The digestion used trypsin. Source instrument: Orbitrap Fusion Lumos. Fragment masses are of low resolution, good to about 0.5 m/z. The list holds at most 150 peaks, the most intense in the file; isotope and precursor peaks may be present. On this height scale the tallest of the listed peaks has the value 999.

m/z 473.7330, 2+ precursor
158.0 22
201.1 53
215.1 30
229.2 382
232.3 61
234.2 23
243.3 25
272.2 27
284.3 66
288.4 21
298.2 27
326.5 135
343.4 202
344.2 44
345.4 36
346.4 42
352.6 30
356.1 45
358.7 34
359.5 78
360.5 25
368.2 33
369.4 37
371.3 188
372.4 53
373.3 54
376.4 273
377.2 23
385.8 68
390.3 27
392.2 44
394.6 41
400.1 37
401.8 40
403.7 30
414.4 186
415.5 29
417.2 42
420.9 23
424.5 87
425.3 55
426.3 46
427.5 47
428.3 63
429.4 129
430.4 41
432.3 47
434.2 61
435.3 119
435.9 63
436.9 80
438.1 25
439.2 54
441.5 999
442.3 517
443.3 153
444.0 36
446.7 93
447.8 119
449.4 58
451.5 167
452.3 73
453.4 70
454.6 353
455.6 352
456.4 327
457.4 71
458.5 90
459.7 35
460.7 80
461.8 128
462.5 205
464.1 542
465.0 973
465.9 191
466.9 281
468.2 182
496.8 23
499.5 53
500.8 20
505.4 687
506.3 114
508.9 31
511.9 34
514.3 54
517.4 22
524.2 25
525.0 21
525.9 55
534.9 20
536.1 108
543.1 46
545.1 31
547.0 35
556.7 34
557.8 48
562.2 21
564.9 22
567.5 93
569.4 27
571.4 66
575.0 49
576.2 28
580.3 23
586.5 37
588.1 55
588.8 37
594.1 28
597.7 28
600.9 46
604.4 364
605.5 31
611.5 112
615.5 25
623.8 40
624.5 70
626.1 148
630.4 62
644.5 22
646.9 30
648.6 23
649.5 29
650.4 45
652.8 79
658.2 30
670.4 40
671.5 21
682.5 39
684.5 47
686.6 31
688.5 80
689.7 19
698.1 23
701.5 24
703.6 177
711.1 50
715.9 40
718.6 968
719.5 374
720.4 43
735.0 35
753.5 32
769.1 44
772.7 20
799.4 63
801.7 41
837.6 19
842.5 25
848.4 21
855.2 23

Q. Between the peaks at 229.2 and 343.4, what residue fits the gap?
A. The step is 114.2; asparagine (N) has residue mass 114.0 and matches it.

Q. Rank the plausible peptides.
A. VENVESNR
Est. probability: 95%

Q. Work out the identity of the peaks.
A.
m/z 465.0: precursor-H2O++
m/z 718.6: y6
m/z 505.4: y4
m/z 229.2: b2
m/z 719.5: y6 iso1
m/z 604.4: y5
m/z 376.4: y3
m/z 343.4: b3
m/z 506.3: y4 iso1
m/z 424.5: y7++
m/z 571.4: b5
m/z 605.5: y5 iso1
m/z 377.2: y3 iso1